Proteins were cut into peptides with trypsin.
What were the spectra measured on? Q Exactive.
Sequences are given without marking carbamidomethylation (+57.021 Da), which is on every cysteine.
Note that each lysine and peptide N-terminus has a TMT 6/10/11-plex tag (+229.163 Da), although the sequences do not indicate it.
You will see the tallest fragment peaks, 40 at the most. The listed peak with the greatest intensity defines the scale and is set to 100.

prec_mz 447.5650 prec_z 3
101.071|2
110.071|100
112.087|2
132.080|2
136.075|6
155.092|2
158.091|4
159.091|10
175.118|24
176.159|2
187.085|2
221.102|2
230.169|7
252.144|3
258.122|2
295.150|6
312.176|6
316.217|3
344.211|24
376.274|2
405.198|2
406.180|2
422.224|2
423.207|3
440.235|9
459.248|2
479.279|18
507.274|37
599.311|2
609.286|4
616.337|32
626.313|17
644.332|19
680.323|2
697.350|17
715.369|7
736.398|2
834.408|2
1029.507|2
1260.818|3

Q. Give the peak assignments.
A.
- y1+ +R, 175.118
- y2+ +H, 312.176
- y3+ +Q, 440.235
- y4+ +W, 626.313
- y5+ +A, 697.350
- y6+ +H, 834.408
- b1+ +N, 344.211
- b2+ +Y, 507.274
- b3+ +H, 644.332
- b4+ +A, 715.369
- b6+ +WQ, 1029.507
- y1-NH3+, 158.091
- y2-NH3+, 295.150
- y3-H2O+, 422.224
- y3-NH3+, 423.207
- y4-NH3+, 609.286
- y5-NH3+, 680.323
- a1+, 316.217
- a2+, 479.279
- a3+, 616.337
- internal AW, 258.122
- Q immonium, 101.071
- H immonium, 110.071
- R-NH3 immonium, 112.087
- Y immonium, 136.075
- W immonium, 159.091
- tag ion, 230.169

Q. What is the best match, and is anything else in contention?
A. NYHAWQHR
Probability: 0.99

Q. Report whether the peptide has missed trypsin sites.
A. Zero missed sites.

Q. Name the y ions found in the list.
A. y1, y2, y3, y4, y5 and y6.